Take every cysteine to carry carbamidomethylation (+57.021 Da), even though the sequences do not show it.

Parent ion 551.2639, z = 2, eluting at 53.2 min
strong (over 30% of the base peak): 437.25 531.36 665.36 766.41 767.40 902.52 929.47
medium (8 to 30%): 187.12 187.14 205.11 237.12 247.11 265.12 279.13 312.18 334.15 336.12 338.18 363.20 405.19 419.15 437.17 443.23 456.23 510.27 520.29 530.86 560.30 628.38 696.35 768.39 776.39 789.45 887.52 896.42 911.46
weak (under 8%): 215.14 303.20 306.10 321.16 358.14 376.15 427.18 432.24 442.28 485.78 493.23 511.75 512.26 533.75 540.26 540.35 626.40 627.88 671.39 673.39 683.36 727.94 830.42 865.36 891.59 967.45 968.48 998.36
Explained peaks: int(TL-CO) (187.14); int(TL) (215.14); int(YT-CO) (237.12); int(YT-H2O) (247.11); int(YT) (265.12); y(2)-NH3 (321.16); b(2) (336.12); y(2) (338.18); b(3)-H2O (419.15); b(3) (437.17); y(3) (437.25); y(7)-H2O++ (456.23); y(5) (665.36); y(6) (766.41); y(7)-H2O (911.46); y(7) (929.47)
Top hit: (carb)-EYTLDVYR (near certain)
Mods: carbamylation on the N-terminus | Error: -0.5 ppm | Share of listed intensity explained: 46% | Protein's organism: Homo sapiens | Observed mass: 1100.513 Da

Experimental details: Sample: Homo sapiens. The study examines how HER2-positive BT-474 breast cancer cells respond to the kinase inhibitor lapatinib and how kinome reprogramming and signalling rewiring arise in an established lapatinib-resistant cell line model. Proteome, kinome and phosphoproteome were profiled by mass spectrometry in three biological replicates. Sample details: strain: BT-474; material: cultured breast cancer cells; extract: full proteome, hydrophilic strong anion exchange fractionation; fraction: 22. The digesting enzyme was trypsin. The fragmentation method was HCD.